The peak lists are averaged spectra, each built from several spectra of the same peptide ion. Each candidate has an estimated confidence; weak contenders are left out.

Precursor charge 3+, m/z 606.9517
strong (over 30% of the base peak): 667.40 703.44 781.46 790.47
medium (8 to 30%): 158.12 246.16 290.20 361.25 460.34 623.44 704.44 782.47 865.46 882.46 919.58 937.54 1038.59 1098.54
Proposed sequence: HETADINTFSWGVAN[Deamidated]R
Certainty: near certain
Modifications: deamidation on N15
Theoretical neutral mass: 1817.8333 Da
Intensity explained: 96%
Cleavages seen: 8 of 15
Fragment ions: 290.20 (y(2)) | 361.25 (y(3)) | 460.34 (y(4)) | 703.44 (y(6)) | 790.47 (y(7)) | 937.54 (y(8)) | 1038.59 (y(9)) | 667.40 (b(6)) | 781.46 (b(7)) | 882.46 (b(8)) | 158.12 (y(1)-NH3) | 919.58 (y(8)-H2O) | 865.46 (b(8)-NH3) | 1098.54 (b(10)-H2O) | 704.44 (y(6) iso1) | 782.47 (b(7) iso1)

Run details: Origin (species): Zea mays. Fragmented using HCD. Low-resolution MS/MS; allow 0.5 m/z on fragment masses.